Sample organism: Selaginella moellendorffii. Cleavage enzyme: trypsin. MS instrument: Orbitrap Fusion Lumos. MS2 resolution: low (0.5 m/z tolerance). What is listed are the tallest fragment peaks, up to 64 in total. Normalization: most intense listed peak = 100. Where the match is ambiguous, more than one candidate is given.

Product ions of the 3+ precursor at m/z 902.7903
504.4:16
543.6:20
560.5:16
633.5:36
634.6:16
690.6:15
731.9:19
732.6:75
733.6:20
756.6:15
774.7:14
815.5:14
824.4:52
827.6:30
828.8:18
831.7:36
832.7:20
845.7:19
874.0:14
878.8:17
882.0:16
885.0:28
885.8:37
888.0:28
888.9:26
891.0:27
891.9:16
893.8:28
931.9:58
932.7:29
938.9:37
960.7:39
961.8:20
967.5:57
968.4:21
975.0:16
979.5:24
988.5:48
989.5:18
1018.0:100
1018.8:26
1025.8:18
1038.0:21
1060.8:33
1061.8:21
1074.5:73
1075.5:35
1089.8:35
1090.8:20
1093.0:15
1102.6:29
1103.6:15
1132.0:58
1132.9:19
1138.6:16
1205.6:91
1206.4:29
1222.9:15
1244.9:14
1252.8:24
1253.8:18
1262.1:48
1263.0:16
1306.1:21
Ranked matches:
- PSIFDLTASKPSPLYEEVVEAEER	high
Mods: none | Formula: C121H188N28O42 | Monoisotopic mass: 2705.3436 Da | Precursor error: +2.0 ppm | Explained intensity: 54% | Bonds covered: 15 of 23 | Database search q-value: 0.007 | Order not fixed by the main ion series: P1-S2, I3-F4, S9-K10, P11-S12, P13-L14, A21-R24
Peak labels:
504.4:16 [y(4)]
543.6:20 [none]
560.5:16 [b(5)]
633.5:36 [y(5)]
634.6:16 [y(5) M+1]
690.6:15 [none]
731.9:19 [none]
732.6:75 [y(6)]
733.6:20 [y(6) M+1]
756.6:15 [b(7)-H2O]
774.7:14 [b(7)]
815.5:14 [none]
824.4:52 [y(14)^2]
827.6:30 [b(8)-H2O]
828.8:18 [b(8)-H2O M+1]
831.7:36 [y(7)]
832.7:20 [y(7) M+1]
845.7:19 [b(8)]
874.0:14 [none]
878.8:17 [none]
882.0:16 [none]
885.0:28 [none]
885.8:37 [none]
888.0:28 [none]
888.9:26 [none]
891.0:27 [none]
891.9:16 [none]
893.8:28 [none]
931.9:58 [y(16)^2]
932.7:29 [none]
938.9:37 [b(17)^2]
960.7:39 [y(8)]
961.8:20 [y(8) M+1]
967.5:57 [none]
968.4:21 [none]
975.0:16 [none]
979.5:24 [none]
988.5:48 [none]
989.5:18 [none]
1018.0:100 [y(18)^2]
1018.8:26 [none]
1025.8:18 [none]
1038.0:21 [b(19)^2]
1060.8:33 [b(10)]
1061.8:21 [b(10) M+1]
1074.5:73 [y(19)^2]
1075.5:35 [none]
1089.8:35 [y(9)]
1090.8:20 [y(9) M+1]
1093.0:15 [none]
1102.6:29 [none]
1103.6:15 [none]
1132.0:58 [y(20)^2]
1132.9:19 [none]
1138.6:16 [none]
1205.6:91 [none]
1206.4:29 [none]
1222.9:15 [none]
1244.9:14 [b(12)]
1252.8:24 [y(10)]
1253.8:18 [y(10) M+1]
1262.1:48 [y(22)^2]
1263.0:16 [none]
1306.1:21 [none]